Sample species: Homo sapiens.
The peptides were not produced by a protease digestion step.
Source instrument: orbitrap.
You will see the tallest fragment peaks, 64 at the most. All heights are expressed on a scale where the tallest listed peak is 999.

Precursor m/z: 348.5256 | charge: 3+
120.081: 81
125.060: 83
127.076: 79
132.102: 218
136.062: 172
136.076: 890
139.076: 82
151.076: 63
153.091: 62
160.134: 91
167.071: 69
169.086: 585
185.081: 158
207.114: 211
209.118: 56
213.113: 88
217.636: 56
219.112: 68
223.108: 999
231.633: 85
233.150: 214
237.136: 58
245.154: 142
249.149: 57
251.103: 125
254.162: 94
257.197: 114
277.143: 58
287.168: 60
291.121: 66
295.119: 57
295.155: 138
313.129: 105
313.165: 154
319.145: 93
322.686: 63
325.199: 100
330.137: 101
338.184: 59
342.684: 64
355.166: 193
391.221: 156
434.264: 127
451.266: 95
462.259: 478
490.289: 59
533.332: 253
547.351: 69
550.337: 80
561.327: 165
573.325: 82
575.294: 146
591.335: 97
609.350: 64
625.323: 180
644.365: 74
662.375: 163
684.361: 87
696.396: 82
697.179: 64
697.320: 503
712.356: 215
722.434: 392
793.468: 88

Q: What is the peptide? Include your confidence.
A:
1) SYAPRHVTL | 0.99

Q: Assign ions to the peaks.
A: 132.10 is y1+; 233.15 is y2+; 722.43 is y6+; 793.47 is y7+; 251.10 is b2+; 575.29 is b5+; 712.36 is b6+; 451.27 is y4-H2O+; 223.11 is a2+; 684.36 is a6+; 325.20 is internal-APR; 338.18 is internal-HVT; 391.22 is internal-PRH; 462.26 is internal-APRH; 490.29 is internal-PRHV; 591.34 is internal-PRHVT; 136.08 is imm Y

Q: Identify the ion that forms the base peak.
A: The peak at m/z 223.108 comes from a2+, that is, the first 2 residues (SY), charge 1+, minus CO.

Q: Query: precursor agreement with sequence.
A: The mass error is -1.0 ppm, as the calculated m/z is 348.5259.